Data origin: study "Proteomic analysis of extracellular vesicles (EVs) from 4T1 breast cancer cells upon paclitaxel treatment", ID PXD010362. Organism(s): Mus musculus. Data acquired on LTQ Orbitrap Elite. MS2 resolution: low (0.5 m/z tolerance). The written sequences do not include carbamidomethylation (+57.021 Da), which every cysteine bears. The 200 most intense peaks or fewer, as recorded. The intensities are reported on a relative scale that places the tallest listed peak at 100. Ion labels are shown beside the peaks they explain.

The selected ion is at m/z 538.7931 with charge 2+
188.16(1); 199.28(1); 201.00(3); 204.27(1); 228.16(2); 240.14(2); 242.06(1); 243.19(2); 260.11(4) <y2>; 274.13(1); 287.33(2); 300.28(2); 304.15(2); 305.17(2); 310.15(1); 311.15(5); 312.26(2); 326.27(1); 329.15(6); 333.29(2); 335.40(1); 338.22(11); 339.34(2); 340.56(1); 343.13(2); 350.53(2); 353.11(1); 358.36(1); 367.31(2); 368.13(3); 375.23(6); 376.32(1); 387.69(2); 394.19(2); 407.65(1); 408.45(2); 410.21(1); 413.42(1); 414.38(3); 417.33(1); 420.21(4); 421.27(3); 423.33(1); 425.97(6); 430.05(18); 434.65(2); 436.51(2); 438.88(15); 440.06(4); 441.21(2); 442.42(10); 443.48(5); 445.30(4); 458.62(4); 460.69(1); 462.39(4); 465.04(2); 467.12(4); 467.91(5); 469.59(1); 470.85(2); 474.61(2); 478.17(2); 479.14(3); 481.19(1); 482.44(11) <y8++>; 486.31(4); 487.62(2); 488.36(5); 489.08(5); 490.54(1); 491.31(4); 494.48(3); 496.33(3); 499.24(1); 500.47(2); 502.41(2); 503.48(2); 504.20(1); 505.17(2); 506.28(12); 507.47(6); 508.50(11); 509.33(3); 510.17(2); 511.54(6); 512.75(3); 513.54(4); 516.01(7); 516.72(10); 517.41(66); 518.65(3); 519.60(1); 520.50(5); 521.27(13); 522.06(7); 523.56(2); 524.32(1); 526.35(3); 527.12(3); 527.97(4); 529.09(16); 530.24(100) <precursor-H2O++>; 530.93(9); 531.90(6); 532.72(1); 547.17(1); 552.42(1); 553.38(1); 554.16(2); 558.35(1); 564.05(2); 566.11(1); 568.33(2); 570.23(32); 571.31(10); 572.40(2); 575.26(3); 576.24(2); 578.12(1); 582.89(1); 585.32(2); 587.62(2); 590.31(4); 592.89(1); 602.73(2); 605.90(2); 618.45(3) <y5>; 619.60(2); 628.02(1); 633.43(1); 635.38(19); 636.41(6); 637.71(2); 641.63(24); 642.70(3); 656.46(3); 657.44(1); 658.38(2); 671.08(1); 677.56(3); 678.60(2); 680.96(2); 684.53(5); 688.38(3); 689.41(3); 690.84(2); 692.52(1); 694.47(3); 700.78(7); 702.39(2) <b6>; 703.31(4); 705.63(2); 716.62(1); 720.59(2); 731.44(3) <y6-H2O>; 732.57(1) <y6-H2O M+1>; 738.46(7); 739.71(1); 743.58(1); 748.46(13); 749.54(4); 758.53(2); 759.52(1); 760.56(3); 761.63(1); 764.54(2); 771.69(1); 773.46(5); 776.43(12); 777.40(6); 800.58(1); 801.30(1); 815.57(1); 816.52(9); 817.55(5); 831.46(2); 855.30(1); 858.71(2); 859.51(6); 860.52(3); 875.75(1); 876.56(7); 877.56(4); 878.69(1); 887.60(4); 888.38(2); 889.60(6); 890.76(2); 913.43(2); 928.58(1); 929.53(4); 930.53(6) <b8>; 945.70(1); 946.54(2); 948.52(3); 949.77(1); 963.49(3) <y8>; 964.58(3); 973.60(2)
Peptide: (ac)-ALTMSRDIK - 0.99
Formula: C45H81N13O15S
Calculated monoisotopic mass: 1075.5696 Da
Precursor mass error: +1.9 ppm
Matched intensity: 15%
Backbone bonds with an ion: 5 of 8
Source protein: Protein TALPID3 (Talpid3, E9PV87)
Organism: Mus musculus
Order not shown by the fragments: L2-M4, S5-R6